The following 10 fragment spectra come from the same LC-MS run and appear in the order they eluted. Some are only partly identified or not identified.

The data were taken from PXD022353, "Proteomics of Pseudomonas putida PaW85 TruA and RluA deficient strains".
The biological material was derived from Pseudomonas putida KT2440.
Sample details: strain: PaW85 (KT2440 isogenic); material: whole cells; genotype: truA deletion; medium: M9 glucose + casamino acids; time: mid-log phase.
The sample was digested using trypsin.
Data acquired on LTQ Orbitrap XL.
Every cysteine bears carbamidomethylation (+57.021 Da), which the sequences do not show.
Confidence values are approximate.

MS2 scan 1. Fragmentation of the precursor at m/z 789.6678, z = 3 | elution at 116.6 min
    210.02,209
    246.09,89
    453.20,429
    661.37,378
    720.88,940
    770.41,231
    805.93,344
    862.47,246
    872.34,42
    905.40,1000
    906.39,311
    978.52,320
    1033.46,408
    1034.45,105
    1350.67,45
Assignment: MNAEDPDVGTGM[Oxidation]VGAPACGDVMR isolated at M+1 (low)
Ion assignments: 905.40 (y8), 453.20 (y8++), 1033.46 (y10), 246.09 (b2), 872.34 (b8)

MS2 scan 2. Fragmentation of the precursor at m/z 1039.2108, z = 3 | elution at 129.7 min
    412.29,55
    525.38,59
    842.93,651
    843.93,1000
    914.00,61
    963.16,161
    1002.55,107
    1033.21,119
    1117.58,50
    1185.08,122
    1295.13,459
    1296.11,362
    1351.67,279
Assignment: KVAIIGYGSQGHAQACNLKDSGVDVTVGLR isolated at M+2 (low)
Ion assignments: 843.93 (y16-NH3++), 1295.13 (y25++), 1351.67 (y26++), 1185.08 (y23++), 1002.55 (y10), 525.38 (b5), 412.29 (b4), 1117.58 (y11)

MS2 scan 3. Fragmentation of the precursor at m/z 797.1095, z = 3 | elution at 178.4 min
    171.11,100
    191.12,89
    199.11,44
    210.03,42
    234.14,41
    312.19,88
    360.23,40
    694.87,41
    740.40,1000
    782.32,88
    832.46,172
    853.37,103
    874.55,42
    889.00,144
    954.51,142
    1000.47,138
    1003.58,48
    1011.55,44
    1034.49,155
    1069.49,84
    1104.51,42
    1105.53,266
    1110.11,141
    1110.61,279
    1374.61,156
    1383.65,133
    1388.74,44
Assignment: GIPTLMLFKN[Deamidated]GNVEATKVGALSK (medium); else GIPTLMLFKNGN[Deamidated]VEATKVGALSK (very low)
Too few site-determining ions to place the modification firmly.
Ion assignments (first sequence): 740.40 (y21+++), 1110.61 (y21++ isotope), 832.46 (y16++), 889.00 (y17++), 954.51 (y18++), 1110.11 (y21++), 171.11 (b2), 312.19 (int(IPT)), 1003.58 (y10), 1388.74 (y14), 874.55 (y9), 234.14 (y2), 694.87 (y14++)

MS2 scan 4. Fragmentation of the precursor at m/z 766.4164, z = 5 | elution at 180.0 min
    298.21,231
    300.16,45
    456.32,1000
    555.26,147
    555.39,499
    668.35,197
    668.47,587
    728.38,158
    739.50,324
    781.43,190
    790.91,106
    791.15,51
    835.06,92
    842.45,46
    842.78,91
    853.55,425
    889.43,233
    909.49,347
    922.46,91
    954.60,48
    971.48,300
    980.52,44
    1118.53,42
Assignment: GALKNIVHGINHGDITADDKIISAASCTTNAIVPVLK isolated at M+1 (low); else GALKNIVHGINHGEISADDKIISAASCTTNAIVPVLK isolated at M+1 (low)
More than one sequence is compatible with the scan.
Ion assignments (first sequence): 456.32 (y4), 668.47 (y6), 555.39 (y5), 853.55 (y8), 739.50 (y7), 971.48 (b19++), 728.38 (b21+++), 842.78 (b25+++ isotope), 954.60 (y9), 842.45 (b25+++)

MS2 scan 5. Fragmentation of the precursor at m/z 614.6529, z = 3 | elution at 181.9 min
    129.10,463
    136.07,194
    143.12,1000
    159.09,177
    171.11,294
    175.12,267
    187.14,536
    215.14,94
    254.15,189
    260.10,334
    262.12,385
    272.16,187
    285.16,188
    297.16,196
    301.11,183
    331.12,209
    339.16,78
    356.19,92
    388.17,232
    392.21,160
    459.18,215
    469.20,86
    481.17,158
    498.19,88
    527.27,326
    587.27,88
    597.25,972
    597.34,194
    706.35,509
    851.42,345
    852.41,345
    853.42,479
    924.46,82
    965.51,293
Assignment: GITITSAATTAFWQGSTK isolated at M+1 (fairly high)
Mods: none
Order taken from the database: G1-I2, I4-T10, W13-Q14, G15-K18
Ion assignments: 143.12 (a2), 706.35 (y6), 853.42 (y7), 129.10 (y1-H2O), 171.11 (b2), 254.15 (b3-H2O), 272.16 (b3), 159.09 (y3-H2O++), 392.21 (y4), 924.46 (y8)

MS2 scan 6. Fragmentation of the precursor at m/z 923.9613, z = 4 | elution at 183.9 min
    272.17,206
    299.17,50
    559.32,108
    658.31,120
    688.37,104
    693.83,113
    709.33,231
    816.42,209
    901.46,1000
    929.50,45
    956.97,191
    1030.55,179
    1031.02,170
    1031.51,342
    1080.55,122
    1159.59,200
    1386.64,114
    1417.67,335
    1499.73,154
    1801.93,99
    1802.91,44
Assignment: NALEEAGFKAADAEIVMQPTTSAELDQDGAEKVLK isolated at M+3 (low)
Ion assignments: 901.46 (y17++), 1031.51 (b10), 1417.67 (b14), 709.33 (b14++), 956.97 (y18-NH3++), 1031.02 (y19++), 1080.55 (y20++), 1801.93 (y17), 299.17 (b3)

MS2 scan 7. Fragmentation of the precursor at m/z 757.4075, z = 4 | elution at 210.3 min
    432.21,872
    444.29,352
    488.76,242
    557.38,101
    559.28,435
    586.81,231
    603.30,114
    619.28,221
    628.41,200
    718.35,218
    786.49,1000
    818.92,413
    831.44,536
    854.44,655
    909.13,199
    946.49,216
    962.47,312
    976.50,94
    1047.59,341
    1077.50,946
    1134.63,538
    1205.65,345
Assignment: RHQGNAQALLTFGNAGALASGGFGTALGVIR isolated at M+1 (fairly high)
Mods: none
Order taken from the database: R1-A8, L10-G16, G21-F23, G24-T25, G28-R31
Ion assignments: 786.49 (y8), 432.21 (b8++), 854.44 (b17++), 1134.63 (y12), 818.92 (b16++), 444.29 (y4), 1205.65 (y13), 1047.59 (y11), 488.76 (b9++), 586.81 (b11-H2O++), 946.49 (b19++), 628.41 (y6), 557.38 (y5), 976.50 (b9)

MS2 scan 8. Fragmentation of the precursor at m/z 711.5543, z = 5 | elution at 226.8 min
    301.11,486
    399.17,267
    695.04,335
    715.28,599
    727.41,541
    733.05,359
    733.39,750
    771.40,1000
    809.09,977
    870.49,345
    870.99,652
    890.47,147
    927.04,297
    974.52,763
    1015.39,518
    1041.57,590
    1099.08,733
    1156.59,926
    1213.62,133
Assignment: DGQPWDANMILDDGGDLTELLHKKYPQVLDR isolated at M+1 (fairly high)
Mods: none
Order taken from the database: D1-Q3, P4-M9, G14-D16, T18-K24, P26-R31
Ion assignments: 771.40 (y20+++), 809.09 (y21+++), 1156.59 (y20++), 733.39 (y19+++ isotope), 1099.08 (y19++), 870.99 (y14++ isotope), 715.28 (int(PWDANM)), 1041.57 (y18++), 727.41 (y6), 1015.39 (b9), 301.11 (b3), 733.05 (y19+++), 870.49 (y14++), 927.04 (y15++), 399.17 (int(PWD)), 890.47 (y7)

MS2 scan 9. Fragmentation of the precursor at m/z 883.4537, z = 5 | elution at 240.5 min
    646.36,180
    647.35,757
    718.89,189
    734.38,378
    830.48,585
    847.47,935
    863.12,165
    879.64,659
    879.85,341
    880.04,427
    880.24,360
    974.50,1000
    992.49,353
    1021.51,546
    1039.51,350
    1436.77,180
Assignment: RVEYVSITDDEALDAFHATCRLEGIIPALESSHALAEAIK isolated at M+2 (low)
Ion assignments: 847.47 (b7), 647.35 (b5), 879.64 (prec-NH3^5), 880.04 (prec-NH3^5 2nd isotope), 734.38 (b6), 880.24 (prec-NH3^5 3rd isotope), 992.49 (b26+++), 879.85 (prec-NH3^5 isotope), 718.89 (y14++), 1436.77 (y14), 863.12 (y24+++)

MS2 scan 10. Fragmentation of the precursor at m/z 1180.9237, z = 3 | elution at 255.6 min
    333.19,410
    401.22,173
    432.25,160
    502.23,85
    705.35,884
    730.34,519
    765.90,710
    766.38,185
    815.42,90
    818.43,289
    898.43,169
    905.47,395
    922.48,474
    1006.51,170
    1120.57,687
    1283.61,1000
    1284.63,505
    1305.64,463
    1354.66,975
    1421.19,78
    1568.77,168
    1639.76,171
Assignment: FATVITDQVNQELAVAEAADVAYNTSLGTDVSAR isolated at M+1 (fairly high)
Mods: none
Order taken from the database: F1-A18, D20-V21, G28-D30, S32-R34
Ion assignments: 1283.61 (y12), 1354.66 (y13), 705.35 (y7), 1120.57 (y11), 333.19 (y3), 905.47 (y9), 818.43 (y8), 401.22 (b4-H2O), 1639.76 (y16), 1006.51 (y10), 1568.77 (y15), 432.25 (y4)